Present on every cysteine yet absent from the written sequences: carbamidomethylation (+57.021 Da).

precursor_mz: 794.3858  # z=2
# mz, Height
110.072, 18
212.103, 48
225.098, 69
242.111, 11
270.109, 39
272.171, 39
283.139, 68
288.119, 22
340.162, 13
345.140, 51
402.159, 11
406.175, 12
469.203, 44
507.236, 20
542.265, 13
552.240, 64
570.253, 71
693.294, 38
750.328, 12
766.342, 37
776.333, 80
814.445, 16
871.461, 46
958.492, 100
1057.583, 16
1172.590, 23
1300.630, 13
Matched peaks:
272.171: y2 +PR
814.445: y8
871.461: y9 +G
958.492: y10 +S
1172.590: y12 +DV
288.119: b3 +[Acetyl]-SSA
345.140: b4 +G
270.109: b3-18
242.111: SGP internal
Putative peptide: [Acetyl]-SSAGADVSGPTTGSVPR - firm
Mods: acetylation on the N-terminus
Calculated mass: 1586.7536 Da
Error: +2.2 ppm
Share of listed intensity explained: 35%
Cleavages seen: 7 of 16
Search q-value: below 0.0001
Neutral mass: 1586.757 Da
Residues the ladder does not order: S1-A3, D6-V7, P10-V15, P16-R17

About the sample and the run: Sample origin: Microbacterium sp. The sample: strain: HG3. The digestion used trypsin. The instrument in this experiment was Q Exactive HF.